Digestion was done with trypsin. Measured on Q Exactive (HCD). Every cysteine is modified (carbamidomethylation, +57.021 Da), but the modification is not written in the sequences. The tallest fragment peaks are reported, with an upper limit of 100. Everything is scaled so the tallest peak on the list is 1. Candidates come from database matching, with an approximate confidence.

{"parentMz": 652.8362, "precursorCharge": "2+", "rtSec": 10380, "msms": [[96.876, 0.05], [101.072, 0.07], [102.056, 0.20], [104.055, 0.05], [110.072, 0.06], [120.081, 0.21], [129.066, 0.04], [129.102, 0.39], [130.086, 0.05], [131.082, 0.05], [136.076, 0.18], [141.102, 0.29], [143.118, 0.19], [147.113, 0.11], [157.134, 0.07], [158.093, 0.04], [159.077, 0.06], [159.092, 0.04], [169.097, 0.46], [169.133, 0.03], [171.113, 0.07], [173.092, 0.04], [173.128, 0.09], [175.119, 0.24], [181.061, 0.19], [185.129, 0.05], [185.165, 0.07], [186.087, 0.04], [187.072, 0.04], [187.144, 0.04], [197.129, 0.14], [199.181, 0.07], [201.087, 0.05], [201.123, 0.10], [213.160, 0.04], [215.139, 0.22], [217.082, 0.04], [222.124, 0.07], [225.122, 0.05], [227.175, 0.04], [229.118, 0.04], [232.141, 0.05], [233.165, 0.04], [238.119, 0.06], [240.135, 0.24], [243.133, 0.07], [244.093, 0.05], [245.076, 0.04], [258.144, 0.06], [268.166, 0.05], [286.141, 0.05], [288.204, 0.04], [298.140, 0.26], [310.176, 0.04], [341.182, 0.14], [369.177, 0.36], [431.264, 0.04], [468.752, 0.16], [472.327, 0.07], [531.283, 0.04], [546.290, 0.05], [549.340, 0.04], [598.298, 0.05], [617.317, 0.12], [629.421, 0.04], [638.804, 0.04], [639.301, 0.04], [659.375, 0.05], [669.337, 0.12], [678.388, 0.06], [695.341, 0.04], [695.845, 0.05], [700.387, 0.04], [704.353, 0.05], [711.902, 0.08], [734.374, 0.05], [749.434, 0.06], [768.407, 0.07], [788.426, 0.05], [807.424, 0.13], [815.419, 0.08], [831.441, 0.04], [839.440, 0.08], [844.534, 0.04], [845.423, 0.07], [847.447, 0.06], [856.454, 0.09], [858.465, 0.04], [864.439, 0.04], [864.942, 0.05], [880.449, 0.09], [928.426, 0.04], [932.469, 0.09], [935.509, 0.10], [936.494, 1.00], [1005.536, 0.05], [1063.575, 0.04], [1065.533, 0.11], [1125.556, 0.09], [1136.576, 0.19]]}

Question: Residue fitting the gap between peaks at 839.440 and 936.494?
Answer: A difference of 97.054 is observed; it matches proline (P), residue mass 97.053.

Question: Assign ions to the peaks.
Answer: 102.056 = E immonium, 120.081 = F immonium, 141.102 = a2, 158.093 = y1-NH3, 169.097 = b2, 175.119 = y1, 222.124 = b3-H2O, 240.135 = b3, 268.166 = int. PAV, 298.140 = int. PAE, 341.182 = a4, 369.177 = b4, 468.752 = y8++, 598.298 = y4, 617.317 = y11++, 669.337 = y5, 768.407 = y6, 839.440 = y7, 936.494 = y8, 1065.533 = y9, 1136.576 = y10

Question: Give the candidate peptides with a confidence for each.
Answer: APAEPAVAEFFR (prob. 0.99)

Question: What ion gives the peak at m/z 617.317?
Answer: Peak m/z 617.317 -> y11++: the last 11 residues (PAEPAVAEFFR), charge 2+.

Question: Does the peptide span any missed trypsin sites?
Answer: Missed cleavages: none.

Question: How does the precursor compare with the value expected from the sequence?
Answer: Theoretical m/z 652.8353; mass error +1.3 ppm.